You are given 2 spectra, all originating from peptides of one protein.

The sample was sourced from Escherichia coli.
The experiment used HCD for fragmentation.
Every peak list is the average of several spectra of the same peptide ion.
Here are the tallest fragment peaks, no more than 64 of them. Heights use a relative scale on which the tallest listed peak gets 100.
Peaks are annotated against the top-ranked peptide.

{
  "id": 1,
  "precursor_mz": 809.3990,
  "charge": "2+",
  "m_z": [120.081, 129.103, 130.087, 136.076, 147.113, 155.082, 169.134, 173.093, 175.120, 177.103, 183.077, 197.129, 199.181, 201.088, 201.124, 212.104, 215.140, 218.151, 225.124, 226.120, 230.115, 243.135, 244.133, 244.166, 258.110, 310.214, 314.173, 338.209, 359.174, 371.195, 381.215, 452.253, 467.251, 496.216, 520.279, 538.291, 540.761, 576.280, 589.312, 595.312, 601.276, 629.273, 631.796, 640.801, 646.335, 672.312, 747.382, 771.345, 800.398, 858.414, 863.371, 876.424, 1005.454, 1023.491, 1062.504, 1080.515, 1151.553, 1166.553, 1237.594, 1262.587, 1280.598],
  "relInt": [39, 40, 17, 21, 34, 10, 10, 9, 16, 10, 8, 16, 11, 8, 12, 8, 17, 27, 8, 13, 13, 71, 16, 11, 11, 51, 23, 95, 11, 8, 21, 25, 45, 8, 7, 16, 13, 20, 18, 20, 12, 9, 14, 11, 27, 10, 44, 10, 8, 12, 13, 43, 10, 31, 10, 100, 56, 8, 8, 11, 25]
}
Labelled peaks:
147.113: y1
218.151: y2
381.215: y3
452.253: y4
589.312: y5
646.335: y6
747.382: y7
876.424: y8
1023.491: y9
1080.515: y10
540.761: y10(2+)
1151.553: y11
576.280: y11(2+)
1280.598: y12
640.801: y12(2+)
225.124: b2
338.209: b3
467.251: b4
538.291: b5
595.312: b6
1166.553: b11
1237.594: b12
129.103: y1-H2O
130.087: y1-NH3
201.124: y2-NH3
858.414: y8-H2O
1062.504: y10-H2O
1262.587: y12-H2O
631.796: y12-H2O(2+)
520.279: b5-H2O
197.129: a2
310.214: a3
800.398: p-H2O(2+)
173.093: internal EA-CO
183.077: internal EA-H2O
201.088: internal EA
215.140: internal IE-CO
243.135: internal IE
258.110: internal EAG
314.173: internal IEA
371.195: internal IEAG
120.081: imm(F)
136.076: imm(Y)
Candidate: Q(-17.03)LIEAGFETGHAYAK, firm, 99%

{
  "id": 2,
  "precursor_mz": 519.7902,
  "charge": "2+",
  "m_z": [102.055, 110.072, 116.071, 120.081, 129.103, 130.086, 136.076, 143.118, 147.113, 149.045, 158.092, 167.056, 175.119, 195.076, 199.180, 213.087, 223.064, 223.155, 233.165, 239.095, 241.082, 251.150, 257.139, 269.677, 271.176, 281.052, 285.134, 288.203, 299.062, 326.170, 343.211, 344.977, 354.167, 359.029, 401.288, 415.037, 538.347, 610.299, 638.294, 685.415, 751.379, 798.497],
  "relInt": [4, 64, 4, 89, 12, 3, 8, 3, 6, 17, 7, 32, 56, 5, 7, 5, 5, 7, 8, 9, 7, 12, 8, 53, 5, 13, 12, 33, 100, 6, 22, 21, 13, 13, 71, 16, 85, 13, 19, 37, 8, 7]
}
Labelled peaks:
175.119: y1
288.203: y2
401.288: y3
538.347: y4
269.677: y4(2+)
685.415: y5
343.211: y5(2+)
798.497: y6
241.082: b2
354.167: b3
638.294: b5
751.379: b6
158.092: y1-NH3
271.176: y2-NH3
213.087: a2
326.170: a3
610.299: a5
223.155: internal HL-CO
251.150: internal HL
257.139: internal FH-CO
285.134: internal FH
102.055: imm(E)
110.072: imm(H)
120.081: imm(F)
Candidate: Q(-17.03)ELFHLIR, firm, 99%

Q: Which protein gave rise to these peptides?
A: Nitrite reductase (NADH) large subunit (nirB, P08201).

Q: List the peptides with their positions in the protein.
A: QELFHLIR (494-501), QLIEAGFETGHAYAK (619-633).

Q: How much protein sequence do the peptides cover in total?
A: Sequence coverage is 3% (23 of 847 residues).